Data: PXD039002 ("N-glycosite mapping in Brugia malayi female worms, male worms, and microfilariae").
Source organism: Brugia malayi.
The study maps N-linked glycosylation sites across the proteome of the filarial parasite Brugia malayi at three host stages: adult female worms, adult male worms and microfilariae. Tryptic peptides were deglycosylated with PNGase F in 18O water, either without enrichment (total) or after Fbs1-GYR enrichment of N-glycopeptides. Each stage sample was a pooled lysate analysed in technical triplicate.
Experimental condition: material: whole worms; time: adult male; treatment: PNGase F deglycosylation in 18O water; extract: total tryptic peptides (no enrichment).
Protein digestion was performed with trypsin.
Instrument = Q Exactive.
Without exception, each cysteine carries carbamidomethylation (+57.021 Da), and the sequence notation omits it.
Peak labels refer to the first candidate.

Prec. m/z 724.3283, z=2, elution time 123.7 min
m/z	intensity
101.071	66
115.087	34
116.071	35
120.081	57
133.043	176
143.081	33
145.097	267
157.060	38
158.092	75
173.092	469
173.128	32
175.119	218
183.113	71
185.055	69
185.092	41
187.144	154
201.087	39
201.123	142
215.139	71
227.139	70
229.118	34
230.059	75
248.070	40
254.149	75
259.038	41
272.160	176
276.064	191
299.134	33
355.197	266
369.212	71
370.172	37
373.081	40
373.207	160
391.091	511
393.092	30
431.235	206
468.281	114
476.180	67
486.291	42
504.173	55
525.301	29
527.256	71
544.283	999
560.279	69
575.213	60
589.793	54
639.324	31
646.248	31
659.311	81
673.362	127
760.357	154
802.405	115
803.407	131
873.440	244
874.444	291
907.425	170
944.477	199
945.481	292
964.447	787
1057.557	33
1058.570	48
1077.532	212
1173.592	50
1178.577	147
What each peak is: 175.119 = y(1)+ +R | 431.235 = y(4)+ +GAQ | 560.279 = y(5)+ +E | 673.362 = y(6)+ +L | 802.405 = y(7)+ +E | 873.440 = y(8)+ +A | 944.477 = y(9)+ +A | 1057.557 = y(10)+ +L | 276.064 = b(2)+ +CD | 391.091 = b(3)+ +D | 504.173 = b(4)+ +L | 575.213 = b(5)+ +A | 646.248 = b(6)+ +A | 158.092 = y(1)-NH3+ | 373.081 = b(3)-H2O+ | 133.043 = a(1)+ | 248.070 = a(2)+ | 476.180 = a(4)+ | 101.071 = imm(Q)
Assignment: CDDLAAELEGAQR (99%)
Modifications: only the fixed ones; Formula: C57H94N18O24S; Monoisotopic mass: 1446.6409 Da; Share of listed intensity explained: 29%; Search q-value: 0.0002; Observed mass: 1446.642 Da